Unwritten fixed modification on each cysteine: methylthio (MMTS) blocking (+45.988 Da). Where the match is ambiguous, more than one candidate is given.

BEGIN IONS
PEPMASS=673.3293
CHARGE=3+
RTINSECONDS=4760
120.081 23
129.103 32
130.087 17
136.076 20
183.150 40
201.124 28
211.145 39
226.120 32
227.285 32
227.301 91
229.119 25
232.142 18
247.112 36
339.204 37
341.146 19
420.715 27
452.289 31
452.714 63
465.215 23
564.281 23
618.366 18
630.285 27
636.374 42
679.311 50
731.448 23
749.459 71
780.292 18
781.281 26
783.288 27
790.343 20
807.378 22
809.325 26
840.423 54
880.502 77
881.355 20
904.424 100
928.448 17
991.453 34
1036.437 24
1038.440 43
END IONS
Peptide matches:
1. LPLGAPSLMM(+15.99)SPQDVNM(+15.99)GK	fairly confident, 90%
2. LPLGAPSLM(+15.99)MSPQDVNM(+15.99)GK	doubtful, 5%
Modifications: oxidation on M10 and oxidation on M17; Precursor error: -1.1 ppm; Intensity explained: 64%; Cleavages seen: 10 of 18; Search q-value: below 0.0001; Order taken from the database: L1-P2, L3-A5, P6-S7, P12-Q13, N16-K19
Explained peaks for the leading candidate:
- 129.103: y1-H2O
- 130.087: y1-NH3
- 183.150: a2
- 201.124: internal SL
- 211.145: b2
- 226.120: internal PQ
- 339.204: internal PLGA
- 341.146: internal PQD
- 420.715: y8-CH4SO²⁺
- 452.289: b5
- 452.714: y8²⁺
- 465.215: y4
- 564.281: y5
- 618.366: b7-H2O
- 636.374: b7
- 679.311: y6
- 731.448: b8-H2O
- 749.459: b8
- 790.343: y7-NH3
- 840.423: y8-CH4SO
- 880.502: b9
- 904.424: y8
- 991.453: y9

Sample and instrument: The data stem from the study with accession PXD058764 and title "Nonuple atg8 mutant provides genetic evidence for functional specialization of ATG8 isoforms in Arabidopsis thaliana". Origin (species): Arabidopsis thaliana. Experimental condition: strain: Col-0; material: seedlings, 7-day-old; extract: streptavidin pull-down of biotinylated proteins, on-bead trypsin digest. The protease here was trypsin. MS/MS on Orbitrap Exploris 480, fragmentation by HCD.